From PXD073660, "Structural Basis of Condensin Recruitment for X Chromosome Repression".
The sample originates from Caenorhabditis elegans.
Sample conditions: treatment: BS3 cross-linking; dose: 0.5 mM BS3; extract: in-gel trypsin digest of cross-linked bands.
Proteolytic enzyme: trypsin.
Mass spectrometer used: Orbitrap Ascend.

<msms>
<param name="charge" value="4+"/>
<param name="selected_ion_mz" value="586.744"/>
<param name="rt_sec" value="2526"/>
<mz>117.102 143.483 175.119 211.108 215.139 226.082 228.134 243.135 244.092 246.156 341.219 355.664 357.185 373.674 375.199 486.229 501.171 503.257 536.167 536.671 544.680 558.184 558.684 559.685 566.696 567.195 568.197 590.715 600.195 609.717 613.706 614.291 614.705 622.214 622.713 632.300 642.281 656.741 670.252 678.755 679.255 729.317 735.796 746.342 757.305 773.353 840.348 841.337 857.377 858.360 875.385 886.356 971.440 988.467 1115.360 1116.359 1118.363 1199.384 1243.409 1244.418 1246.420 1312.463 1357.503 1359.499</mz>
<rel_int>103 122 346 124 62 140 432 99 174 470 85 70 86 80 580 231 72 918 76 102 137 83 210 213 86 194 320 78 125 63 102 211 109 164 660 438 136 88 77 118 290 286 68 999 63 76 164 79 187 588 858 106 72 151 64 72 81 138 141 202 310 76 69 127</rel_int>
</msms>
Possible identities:
1) VQLTQM[Oxidation]DDDQLLENEQEAR with an iron(III) ion in place of three protons (+52.911 Da) (unlocalised)	probable
Protein: Condensin complex subunit 1 (dpy-28, Q9U2M1)
Residues: 653-671
Taxon: Caenorhabditis elegans
Neutral mass: 2342.947 Da
Annotation:
* 746.342 = y6
* 503.257 = y4
* 875.385 = y7
* 858.360 = y7-NH3
* 375.199 = y3
* 246.156 = y2
* 632.300 = y5
* 228.134 = b2
* 175.119 = y1
* 729.317 = y6-NH3
* 486.229 = y4-NH3
* 614.291 = y5-H2O
* 1244.418 = b10+i
* 857.377 = y7-H2O
* 244.092 = internal-EN
* 988.467 = y8
* 1243.409 = b10
* 226.082 = internal-EN-H2O
* 211.108 = b2-NH3
* 243.135 = internal-LE
* 357.185 = y3-H2O
* 341.219 = b3
* 373.674 = y6(2+)
* 1116.359 = b9+i
* 971.440 = y8-NH3
* 1115.360 = b9
* 215.139 = internal-LT